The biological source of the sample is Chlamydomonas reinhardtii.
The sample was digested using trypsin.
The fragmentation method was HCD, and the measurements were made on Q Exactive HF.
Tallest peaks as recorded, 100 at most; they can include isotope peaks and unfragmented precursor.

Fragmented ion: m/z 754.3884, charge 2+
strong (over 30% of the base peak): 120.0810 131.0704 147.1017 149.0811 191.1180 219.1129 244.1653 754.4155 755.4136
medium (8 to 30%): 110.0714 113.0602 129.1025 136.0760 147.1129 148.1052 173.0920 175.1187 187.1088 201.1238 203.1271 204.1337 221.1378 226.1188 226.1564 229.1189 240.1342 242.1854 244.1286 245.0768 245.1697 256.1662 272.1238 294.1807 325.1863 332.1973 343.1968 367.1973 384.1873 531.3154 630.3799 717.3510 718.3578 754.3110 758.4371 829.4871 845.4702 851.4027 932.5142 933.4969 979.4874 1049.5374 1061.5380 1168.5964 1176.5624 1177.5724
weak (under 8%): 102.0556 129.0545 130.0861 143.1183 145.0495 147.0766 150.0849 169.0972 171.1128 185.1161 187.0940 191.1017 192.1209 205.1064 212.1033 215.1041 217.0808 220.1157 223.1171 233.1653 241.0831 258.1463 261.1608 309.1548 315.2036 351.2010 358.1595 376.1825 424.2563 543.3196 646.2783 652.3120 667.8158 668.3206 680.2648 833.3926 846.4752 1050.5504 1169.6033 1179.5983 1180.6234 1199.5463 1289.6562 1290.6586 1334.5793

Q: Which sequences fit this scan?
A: AFLDESSGAVSSLPK
How sure: 0.99

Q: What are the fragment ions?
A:
- imm(E), 102.0556
- imm(F), 120.0810
- y_1-H2O, 129.1025
- y_1-NH3, 130.0861
- y_1, 147.1129
- a_2, 191.1180
- a_2 iso1, 192.1209
- b_2, 219.1129
- b_2 iso1, 220.1157
- y_2-H2O, 226.1564
- internal AVS-H2O, 240.1342
- y_2, 244.1653
- y_2 iso1, 245.1697
- internal AVS, 258.1463
- b_3, 332.1973
- internal LDE, 358.1595
- y_5, 531.3154
- y_6, 630.3799
- y_8, 758.4371
- y_9, 845.4702
- y_9 iso1, 846.4752
- y_10, 932.5142
- y_11, 1061.5380
- y_12, 1176.5624
- y_12 iso1, 1177.5724
- y_13, 1289.6562
- y_13 iso1, 1290.6586

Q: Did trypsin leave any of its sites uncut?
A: None present.

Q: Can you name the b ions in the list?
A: b2 and b3.

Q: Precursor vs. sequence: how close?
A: The deviation from the calculated m/z of 754.3856 is +3.8 ppm.